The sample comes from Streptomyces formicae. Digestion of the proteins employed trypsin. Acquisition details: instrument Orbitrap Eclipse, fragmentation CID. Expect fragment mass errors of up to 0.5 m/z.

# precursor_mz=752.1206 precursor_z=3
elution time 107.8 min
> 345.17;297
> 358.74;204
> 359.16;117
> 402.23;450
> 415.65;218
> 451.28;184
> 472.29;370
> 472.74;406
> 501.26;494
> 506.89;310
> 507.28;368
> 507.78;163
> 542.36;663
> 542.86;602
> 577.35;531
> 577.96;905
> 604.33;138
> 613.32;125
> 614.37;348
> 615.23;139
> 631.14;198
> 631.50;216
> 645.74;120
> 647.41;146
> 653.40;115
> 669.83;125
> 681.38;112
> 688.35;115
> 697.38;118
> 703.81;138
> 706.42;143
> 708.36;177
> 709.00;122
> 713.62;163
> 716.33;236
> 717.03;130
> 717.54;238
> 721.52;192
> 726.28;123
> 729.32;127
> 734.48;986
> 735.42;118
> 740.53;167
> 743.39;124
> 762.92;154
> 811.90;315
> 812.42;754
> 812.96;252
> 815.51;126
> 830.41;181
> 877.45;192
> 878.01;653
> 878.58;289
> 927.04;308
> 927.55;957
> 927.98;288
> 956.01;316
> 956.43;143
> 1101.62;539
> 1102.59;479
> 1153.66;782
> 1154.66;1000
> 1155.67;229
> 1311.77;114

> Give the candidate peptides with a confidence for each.
(tmtpro)-ANLLNLSAPELTVLVGGLR (prob. 99%)

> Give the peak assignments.
345.17  y3+
402.23  y4+
472.29  b2-H2O+ or b6++
501.26  y5+
577.35  y11++
613.32  y12++
614.37  y6+
615.23  y6+ iso1
647.41  y13-H2O++
716.33  b4+
811.90  b13-H2O++
830.41  b5+
878.01  b14++
927.04  b15++
927.55  y9+
956.01  b16++
1101.62  b8+
1153.66  y11+
1311.77  y13+

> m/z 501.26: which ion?
Identity of m/z 501.26: y5+ - the last 5 residues (VGGLR), charge 1+.

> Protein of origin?
Catalase-peroxidase (katG, A0A291Q0V3), residues 612 to 630.

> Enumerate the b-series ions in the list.
b4, b5, b8, b14, b15 and b16.